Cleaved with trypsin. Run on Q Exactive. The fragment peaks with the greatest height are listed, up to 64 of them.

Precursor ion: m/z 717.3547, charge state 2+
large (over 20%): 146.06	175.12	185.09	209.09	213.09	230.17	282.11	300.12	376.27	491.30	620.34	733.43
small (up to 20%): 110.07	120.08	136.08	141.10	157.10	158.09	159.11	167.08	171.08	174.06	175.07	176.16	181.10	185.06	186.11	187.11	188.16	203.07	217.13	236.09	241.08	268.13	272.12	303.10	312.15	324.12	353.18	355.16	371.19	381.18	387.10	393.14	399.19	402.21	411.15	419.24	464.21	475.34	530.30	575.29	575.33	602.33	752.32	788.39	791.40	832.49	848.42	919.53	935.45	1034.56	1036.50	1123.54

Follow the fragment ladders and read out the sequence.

The precursor appears at m/z 717.3547 with charge 2+; its neutral mass is 1432.695 Da.

y-ion series, C-terminus onward, starting at 19.018 (water plus a proton):
y1 376.27: +357.25 = K(+229.16)
y2 491.30: +115.03 = D
y3 620.34: +129.04 = E
y4 733.43: +113.09 = L/I
y5 832.49: +99.06 = V
y6 919.53: +87.04 = S
y7 1034.56: +115.03 = D
Whole peptide (MH+) minus the last y ion: 399.14 = residues not identified by this step

The b series goes from the N-terminus, and its starting value is a proton (1.007):
b1 174.06: +173.05 = M with the terminal +42.01
b2 303.10: +129.04 = E

Across the two ladders, b 303.10 to the complement of y 1034.56: 97.05 = P

Result: (+42.01)-MEPDSVIEDK(+229.16), 1432.696 Da (calculated). These steps cannot tell L from I.

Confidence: 99%
Matched peaks:
376.27	y1+
491.30	y2+
620.34	y3+
733.43	y4+
832.49	y5+
919.53	y6+
1034.56	y7+
174.06	b1+
303.10	b2+
602.33	y3-H2O+
146.06	a1+
282.11	internal-PDS-H2O
300.12	internal-PDS
399.19	internal-PDSV
230.17	tag ion